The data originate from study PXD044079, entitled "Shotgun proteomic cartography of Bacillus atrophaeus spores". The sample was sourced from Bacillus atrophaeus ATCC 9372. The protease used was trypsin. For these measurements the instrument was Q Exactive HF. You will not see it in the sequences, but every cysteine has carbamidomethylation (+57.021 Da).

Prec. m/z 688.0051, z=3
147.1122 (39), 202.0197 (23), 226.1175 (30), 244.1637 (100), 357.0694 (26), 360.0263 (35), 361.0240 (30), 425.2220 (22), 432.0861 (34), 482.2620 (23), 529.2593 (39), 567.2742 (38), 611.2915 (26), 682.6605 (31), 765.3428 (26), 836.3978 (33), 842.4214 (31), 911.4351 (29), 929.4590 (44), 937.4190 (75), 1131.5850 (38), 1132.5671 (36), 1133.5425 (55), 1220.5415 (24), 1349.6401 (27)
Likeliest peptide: KDGEVLAESPVTAKDDMEK
Confidence: 90%
Error: -0.1 ppm
Bonds covered: 7 of 18
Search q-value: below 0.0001
Species: Bacillus atrophaeus
Labelled peaks: 147.1122 (y1), 226.1175 (b2-18), 529.2593 (b5), 567.2742 (y10^2), 765.3428 (y6), 842.4214 (b8), 911.4351 (b9-18), 929.4590 (b9), 937.4190 (y8), 1133.5425 (y10), 1349.6401 (y12)